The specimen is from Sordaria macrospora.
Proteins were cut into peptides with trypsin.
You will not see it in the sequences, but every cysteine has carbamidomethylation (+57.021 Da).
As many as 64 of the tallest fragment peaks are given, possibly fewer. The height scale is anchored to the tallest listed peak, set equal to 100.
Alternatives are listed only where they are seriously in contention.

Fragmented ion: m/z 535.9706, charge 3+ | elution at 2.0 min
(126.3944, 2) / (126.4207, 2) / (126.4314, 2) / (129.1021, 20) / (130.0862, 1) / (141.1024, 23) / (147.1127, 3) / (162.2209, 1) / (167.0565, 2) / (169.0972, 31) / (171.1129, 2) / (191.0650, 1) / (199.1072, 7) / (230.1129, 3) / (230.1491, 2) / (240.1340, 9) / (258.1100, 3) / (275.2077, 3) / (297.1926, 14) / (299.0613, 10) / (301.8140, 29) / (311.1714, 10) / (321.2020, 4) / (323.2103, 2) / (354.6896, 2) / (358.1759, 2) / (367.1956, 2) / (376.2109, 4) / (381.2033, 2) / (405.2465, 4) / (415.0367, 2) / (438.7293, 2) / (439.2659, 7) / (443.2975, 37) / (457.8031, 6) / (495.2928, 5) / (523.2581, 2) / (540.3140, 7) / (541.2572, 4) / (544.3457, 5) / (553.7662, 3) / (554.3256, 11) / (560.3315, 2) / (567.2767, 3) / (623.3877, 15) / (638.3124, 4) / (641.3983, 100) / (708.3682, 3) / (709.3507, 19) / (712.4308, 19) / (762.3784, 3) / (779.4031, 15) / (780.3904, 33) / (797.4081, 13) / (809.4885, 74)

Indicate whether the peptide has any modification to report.
Negative.

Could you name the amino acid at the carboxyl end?
The residue is lysine (K).

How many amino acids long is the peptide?
It has 16 residues.

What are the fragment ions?
147.1127  y1+
275.2077  y2+
443.2975  y4+
544.3457  y5+
641.3983  y6+
321.2020  y6++
712.4308  y7+
809.4885  y8+
405.2465  y8++
560.3315  y12++
258.1100  b2+
797.4081  b8+
129.1021  y1-H2O+
130.0862  y1-NH3+
623.3877  y6-H2O+
567.2767  b5-NH3+
638.3124  b6-NH3+
708.3682  b7-H2O+
709.3507  b7-NH3+
354.6896  b7-H2O++
779.4031  b8-H2O+
780.3904  b8-NH3+
438.7293  b9-H2O++
230.1129  a2+
141.1024  internal PA-CO
169.0972  internal PA
171.1129  internal PT-CO
199.1072  internal PT
230.1491  internal TK
240.1340  internal PAA
297.1926  internal KPA
311.1714  internal PAAA
367.1956  internal PAPT
495.2928  internal PTPAK

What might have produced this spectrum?
QETKPAAAPAPTPAKK
Posterior probability: 0.99

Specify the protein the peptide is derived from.
dihydrolipoyllysine-residue succinyltransferase (SMACR_08326, A0A8S8ZL88), residues 155 to 170.

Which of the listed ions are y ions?
y1, y2, y4, y5, y6, y7, y8 and y12.

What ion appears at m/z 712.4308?
Ion y7+ is the peak at m/z 712.4308: the last 7 residues (APTPAKK), charge 1+.

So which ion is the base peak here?
The peak at m/z 641.3983 is y6+: the last 6 residues (PTPAKK), charge 1+.